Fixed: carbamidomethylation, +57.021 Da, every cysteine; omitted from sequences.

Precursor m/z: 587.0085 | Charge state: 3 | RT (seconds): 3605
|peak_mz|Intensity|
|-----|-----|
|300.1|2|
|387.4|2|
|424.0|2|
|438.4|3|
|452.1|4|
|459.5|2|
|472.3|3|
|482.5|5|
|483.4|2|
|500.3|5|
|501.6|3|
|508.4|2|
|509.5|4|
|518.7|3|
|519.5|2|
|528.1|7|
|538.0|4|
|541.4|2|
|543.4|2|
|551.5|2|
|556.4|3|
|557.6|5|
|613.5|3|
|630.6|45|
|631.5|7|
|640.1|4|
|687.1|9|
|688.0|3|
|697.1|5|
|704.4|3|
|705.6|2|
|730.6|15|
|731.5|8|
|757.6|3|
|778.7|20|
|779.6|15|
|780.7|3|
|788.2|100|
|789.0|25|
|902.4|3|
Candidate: ALDSLIQTAFRPVVTK (99%)
Modified residues: none; Theoretical neutral mass: 1758.0040 Da; Mass error: -0.2 ppm; Explained intensity: 53%; Neutral mass: 1758.004 Da; Residues the ladder does not order: A1-L2, Q7-T8, A9-R11, P12-K16
Assignments:
300.1 b3
459.5 y8(2+)
500.3 b5
543.4 y5
613.5 b6
630.6 y11(2+)
687.1 y12(2+)
730.6 y13(2+)
788.2 y14(2+)

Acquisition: The sample is from Trypanosoma cruzi Dm28c. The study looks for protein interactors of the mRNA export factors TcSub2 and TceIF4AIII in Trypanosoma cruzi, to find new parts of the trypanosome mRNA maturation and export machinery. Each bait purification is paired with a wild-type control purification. Recorded for this sample: strain: Dm28c; genotype: wild type. Enzyme used for proteolysis: trypsin. Instrument for these spectra: LTQ Orbitrap XL ETD. The fragment scans are low resolution (about ±0.5 m/z).